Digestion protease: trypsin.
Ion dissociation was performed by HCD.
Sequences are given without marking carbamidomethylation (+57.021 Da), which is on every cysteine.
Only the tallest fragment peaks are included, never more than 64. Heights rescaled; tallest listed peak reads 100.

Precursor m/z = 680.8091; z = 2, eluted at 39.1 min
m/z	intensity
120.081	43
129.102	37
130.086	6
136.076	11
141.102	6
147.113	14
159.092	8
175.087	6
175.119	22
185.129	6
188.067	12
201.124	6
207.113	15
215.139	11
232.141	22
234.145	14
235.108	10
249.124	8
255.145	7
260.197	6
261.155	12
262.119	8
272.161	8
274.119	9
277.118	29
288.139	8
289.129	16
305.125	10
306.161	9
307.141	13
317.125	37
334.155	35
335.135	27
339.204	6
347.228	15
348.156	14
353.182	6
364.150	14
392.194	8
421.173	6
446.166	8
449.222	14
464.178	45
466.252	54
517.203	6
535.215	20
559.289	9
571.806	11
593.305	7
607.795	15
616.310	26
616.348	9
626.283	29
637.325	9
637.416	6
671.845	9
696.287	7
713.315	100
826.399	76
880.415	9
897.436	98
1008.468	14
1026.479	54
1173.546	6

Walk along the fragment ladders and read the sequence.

The precursor ion at m/z 680.8091 carries charge 2+, so its neutral mass is 1359.604 Da.

We read the y series from the C-terminus, starting from water plus a proton (19.018):
y1 175.119: +156.101 = R
y2 232.141: +57.022 = G
y4 466.252: +234.111 = a gap that could be A + Y, or F + S, or H + P
y5 626.283: +160.031 = C(+57.02)
y6 713.315: +87.032 = S
y7 826.399: +113.084 = L/I
y8 897.436: +71.037 = A
y9 1026.479: +129.043 = E
y10 1173.546: +147.067 = F
How far from the last y ion to MH+? 187.06 = a gap of unknown composition

Here is the b series, read from the N-terminus and starting from a proton (1.007):
b ion 188.067: +187.060 = a gap of unknown composition
b ion 335.135: +147.068 = F
b ion 464.178: +129.043 = E
b ion 535.215: +71.037 = A

Putting the steps together: <gap 187.060>FEALSC<gap 234.111>GR. This is not a full sequence. L stands for leucine or isoleucine, which have the same mass.

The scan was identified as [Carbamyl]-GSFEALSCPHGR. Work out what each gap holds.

187.060 = [Carbamyl]-GS (calculated 187.059)
234.111 = PH (calculated 234.112)
Calculated mass 1359.599 Da; observed 1359.604 Da.

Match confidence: 99%
Peak assignments:
- 175.119: y1
- 232.141: y2
- 466.252: y4
- 626.283: y5
- 713.315: y6
- 826.399: y7
- 897.436: y8
- 449.222: y8++
- 1026.479: y9
- 1173.546: y10
- 188.067: b2
- 335.135: b3
- 464.178: b4
- 535.215: b5
- 696.287: y6-NH3
- 348.156: y6-H2O++
- 880.415: y8-NH3
- 1008.468: y9-H2O
- 317.125: b3-H2O
- 446.166: b4-H2O
- 517.203: b5-H2O
- 307.141: a3
- 185.129: int AL
- 201.124: int LS
- 207.113: int SF-CO
- 235.108: int SF
- 249.124: int FE-CO
- 272.161: int ALS
- 277.118: int FE
- 364.150: int SFE
- 120.081: imm. F